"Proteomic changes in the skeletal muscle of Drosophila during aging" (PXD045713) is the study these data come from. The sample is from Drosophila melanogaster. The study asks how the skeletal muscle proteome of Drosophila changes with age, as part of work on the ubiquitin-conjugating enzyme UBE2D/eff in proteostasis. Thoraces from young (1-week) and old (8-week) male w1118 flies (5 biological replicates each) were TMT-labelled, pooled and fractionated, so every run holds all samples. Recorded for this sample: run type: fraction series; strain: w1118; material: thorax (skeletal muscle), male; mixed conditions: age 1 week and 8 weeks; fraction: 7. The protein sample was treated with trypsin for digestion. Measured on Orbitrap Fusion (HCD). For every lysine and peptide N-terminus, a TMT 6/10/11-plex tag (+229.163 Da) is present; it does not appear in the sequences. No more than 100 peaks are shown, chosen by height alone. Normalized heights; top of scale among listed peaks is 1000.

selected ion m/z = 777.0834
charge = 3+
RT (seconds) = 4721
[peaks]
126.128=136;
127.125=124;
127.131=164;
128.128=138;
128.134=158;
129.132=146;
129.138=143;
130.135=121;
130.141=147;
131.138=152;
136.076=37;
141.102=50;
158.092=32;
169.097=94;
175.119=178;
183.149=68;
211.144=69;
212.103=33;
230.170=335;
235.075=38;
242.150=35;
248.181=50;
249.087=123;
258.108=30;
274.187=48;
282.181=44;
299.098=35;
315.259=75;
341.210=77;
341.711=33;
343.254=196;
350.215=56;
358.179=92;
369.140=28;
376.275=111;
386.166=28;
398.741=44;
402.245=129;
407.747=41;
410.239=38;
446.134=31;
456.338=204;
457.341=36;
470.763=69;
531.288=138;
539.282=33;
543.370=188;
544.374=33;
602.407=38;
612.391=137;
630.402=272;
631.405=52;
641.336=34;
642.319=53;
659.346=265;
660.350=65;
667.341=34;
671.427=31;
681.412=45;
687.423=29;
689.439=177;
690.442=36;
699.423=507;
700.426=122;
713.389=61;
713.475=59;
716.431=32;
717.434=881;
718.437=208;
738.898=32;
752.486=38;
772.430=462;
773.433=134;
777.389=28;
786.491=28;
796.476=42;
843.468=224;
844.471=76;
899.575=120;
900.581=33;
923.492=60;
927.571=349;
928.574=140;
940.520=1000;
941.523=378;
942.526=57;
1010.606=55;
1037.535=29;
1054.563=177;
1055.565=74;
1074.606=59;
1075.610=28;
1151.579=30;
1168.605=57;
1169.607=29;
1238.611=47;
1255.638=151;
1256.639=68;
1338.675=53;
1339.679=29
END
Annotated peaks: 175.119 -> y1, 274.187 -> y2, 402.245 -> y3, 531.288 -> y4, 659.346 -> y5, 772.430 -> y6, 843.468 -> y7, 940.520 -> y8, 470.763 -> y8++, 1054.563 -> y9, 1168.605 -> y10, 1255.638 -> y11, 343.254 -> b1, 456.338 -> b2, 543.370 -> b3, 630.402 -> b4, 717.434 -> b5, 927.571 -> b7, 1074.606 -> b8, 158.092 -> y1-NH3, 641.336 -> y5-H2O, 642.319 -> y5-NH3, 923.492 -> y8-NH3, 1037.535 -> y9-NH3, 1151.579 -> y10-NH3, 1238.611 -> y11-NH3, 1338.675 -> y12-CH4SO, 612.391 -> b4-H2O, 699.423 -> b5-H2O, 796.476 -> b6-H2O, 1010.606 -> b8-CH4SO, 315.259 -> a1, 602.407 -> a4, 689.439 -> a5, 899.575 -> a7, 141.102 -> int(PA-CO), 169.097 -> int(PA), 183.149 -> int(PL-CO), 211.144 -> int(PL), 212.103 -> int(NP), 235.075 -> int(M[+15.9949]S), 242.150 -> int(LQ), 258.108 -> int(QE), 282.181 -> int(PAL), 358.179 -> int(PLM[+15.9949]), 386.166 -> int(QEQ), 410.239 -> int(PALQ), 539.282 -> int(PALQE), 667.341 -> int(PALQEQ), 230.170 -> whole tag, 126.128 -> tag reporter, 127.125 -> tag reporter, 127.131 -> tag reporter, 128.128 -> tag reporter, 128.134 -> tag reporter, 129.132 -> tag reporter, 129.138 -> tag reporter, 130.135 -> tag reporter, 130.141 -> tag reporter, 131.138 -> tag reporter, 457.341 -> b2 isotope, 544.374 -> b3 isotope, 631.405 -> b4 isotope, 660.350 -> y5 isotope, 690.442 -> a5 isotope, 700.426 -> b5-H2O isotope, 718.437 -> b5 isotope, 773.433 -> y6 isotope, 844.471 -> y7 isotope, 900.581 -> a7 isotope, 928.574 -> b7 isotope, 941.523 -> y8 isotope, 942.526 -> y8 2nd isotope, 1055.565 -> y9 isotope, 1075.610 -> b8 isotope, 1169.607 -> y10 isotope, 1256.639 -> y11 isotope, 1339.679 -> y12-CH4SO isotope
Sequence: LLSSSPLM[+15.9949]SNNPALQEQVR, 0.99
Mods: oxidation on M8
Chemical formula: C96[13C]4H170N27[15N]O33S
Monoisotopic mass: 2328.2310 Da
Matched intensity: 91%
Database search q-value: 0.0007
Protein's organism: Drosophila melanogaster
Order taken from the database: P6-L7